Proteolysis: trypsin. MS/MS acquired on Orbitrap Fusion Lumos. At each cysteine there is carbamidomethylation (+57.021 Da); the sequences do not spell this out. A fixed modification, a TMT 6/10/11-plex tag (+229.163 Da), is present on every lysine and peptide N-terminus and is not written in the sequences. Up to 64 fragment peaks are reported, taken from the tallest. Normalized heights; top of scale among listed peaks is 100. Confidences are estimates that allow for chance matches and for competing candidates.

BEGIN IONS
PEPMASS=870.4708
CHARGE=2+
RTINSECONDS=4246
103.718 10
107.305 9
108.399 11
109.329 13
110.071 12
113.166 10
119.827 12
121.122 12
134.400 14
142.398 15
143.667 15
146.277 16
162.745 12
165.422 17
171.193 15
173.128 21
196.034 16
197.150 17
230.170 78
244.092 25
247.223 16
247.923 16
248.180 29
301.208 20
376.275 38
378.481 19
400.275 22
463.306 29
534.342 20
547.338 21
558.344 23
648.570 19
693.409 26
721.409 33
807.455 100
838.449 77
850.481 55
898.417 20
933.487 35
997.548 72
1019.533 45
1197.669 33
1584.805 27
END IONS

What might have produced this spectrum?
AVTGYPDPYGGGK [very high, 99%]

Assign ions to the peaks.
807.455	y_6
230.170	cleaved tag
1019.533	y_8
376.275	y_1
933.487	b_7
721.409	b_5
693.409	a_5
558.344	b_4
400.275	b_2
547.338	y_4
301.208	b_1

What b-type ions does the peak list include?
b1, b2, b4, b5 and b7.

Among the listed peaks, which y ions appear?
y1, y4, y6 and y8.

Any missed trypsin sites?
Missed sites: 0.

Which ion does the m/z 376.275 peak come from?
The signal at m/z 376.275 corresponds to y_1, namely the last residue (K), charge 1+.